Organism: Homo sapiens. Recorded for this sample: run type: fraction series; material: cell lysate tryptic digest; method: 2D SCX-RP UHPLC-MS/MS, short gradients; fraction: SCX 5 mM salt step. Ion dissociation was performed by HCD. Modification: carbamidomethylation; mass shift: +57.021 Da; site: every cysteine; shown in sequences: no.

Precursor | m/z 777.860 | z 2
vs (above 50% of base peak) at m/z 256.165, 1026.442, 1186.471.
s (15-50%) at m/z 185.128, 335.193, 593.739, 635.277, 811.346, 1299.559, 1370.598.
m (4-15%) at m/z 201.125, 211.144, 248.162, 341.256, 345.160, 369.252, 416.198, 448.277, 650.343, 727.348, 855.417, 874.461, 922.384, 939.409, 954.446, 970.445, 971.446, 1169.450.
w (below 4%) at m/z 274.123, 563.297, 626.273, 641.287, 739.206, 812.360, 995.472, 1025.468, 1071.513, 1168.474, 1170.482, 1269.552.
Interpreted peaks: 248.162 = y2 +TK | 335.193 = y3 +S | 448.277 = y4 +I | 939.409 = y8 | 1026.442 = y9 +S | 1186.471 = y10 +C | 593.739 = y10^2 | 1299.559 = y11 +I | 1370.598 = y12 +A | 185.128 = b2 +AL | 256.165 = b3 +A | 369.252 = b4 +I | 922.384 = y8-17 | 1169.450 = y10-17 | 727.348 = b7-18 | 341.256 = a4 | 201.125 = internal IS | 274.123 = internal IC | 345.160 = internal AIC
Possible peptides: {"ALAICSQ[+0.9840]CSDISTK": "99%"}
Molecular formula: C62H107N17O25S2
Theoretical neutral mass: 1553.7065 Da
Explained intensity: 76%
Protein's organism: Homo sapiens
Observed mass: 1553.705 Da
Order taken from the database: A1-L2, Q7-D10, T13-K14